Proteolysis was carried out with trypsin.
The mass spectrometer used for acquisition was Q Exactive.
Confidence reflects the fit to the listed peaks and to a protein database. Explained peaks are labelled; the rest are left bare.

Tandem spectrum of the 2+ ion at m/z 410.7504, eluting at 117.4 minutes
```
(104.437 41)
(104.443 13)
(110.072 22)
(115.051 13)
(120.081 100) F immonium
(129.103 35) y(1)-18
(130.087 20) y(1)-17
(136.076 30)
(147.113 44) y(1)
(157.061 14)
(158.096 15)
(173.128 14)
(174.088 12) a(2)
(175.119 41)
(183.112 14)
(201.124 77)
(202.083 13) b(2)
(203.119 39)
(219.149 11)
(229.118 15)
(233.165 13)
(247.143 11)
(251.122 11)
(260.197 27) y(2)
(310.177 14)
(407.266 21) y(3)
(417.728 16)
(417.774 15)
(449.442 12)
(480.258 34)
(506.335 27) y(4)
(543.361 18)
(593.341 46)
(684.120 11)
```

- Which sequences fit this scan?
  NSLVFIK, probability 99%

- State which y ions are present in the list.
  y1, y2, y3 and y4.